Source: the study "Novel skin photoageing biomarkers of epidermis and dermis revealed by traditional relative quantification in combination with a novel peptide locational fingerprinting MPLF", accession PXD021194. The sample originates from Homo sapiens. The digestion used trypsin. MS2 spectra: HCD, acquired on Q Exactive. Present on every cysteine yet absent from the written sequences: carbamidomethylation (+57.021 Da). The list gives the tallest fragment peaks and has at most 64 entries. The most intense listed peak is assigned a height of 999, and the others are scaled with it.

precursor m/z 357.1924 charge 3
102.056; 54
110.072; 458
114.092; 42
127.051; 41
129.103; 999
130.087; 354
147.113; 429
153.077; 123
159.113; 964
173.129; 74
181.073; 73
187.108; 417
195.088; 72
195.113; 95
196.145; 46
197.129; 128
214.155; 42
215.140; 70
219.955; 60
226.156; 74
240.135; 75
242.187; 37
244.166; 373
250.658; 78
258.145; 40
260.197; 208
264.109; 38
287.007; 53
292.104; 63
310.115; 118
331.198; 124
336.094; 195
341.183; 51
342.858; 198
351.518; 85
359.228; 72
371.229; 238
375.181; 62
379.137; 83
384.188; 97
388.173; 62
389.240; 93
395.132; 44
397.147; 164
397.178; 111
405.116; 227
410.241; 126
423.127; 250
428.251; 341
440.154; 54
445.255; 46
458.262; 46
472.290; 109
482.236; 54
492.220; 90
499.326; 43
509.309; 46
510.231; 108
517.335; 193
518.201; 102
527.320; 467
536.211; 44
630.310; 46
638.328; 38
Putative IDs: {"[Carbamyl]-HGDSLKEIK": "very low, 35%", "HGDSLK[Carbamyl]EIK": "very low, 30%", "none of these": "very low, 35%"}
Positional isomers that this scan does not fully resolve.
Measured neutral mass: 1068.555 Da
Fragment annotation (best match):
102.056  Imm-E
110.072  Imm-H
129.103  y_1-18
130.087  y_1-17
147.113  y_1
153.077  a_1
181.073  b_1
242.187  y_2-18
250.658  y_4-17(2+)
260.197  y_2
351.518  parent-17(3+)
359.228  y_6(2+)
371.229  y_3-18
389.240  y_3
397.178  b_7-17(2+)
440.154  b_4
445.255  y_8(2+)
458.262  internal SLKE
499.326  y_4-18
517.335  y_4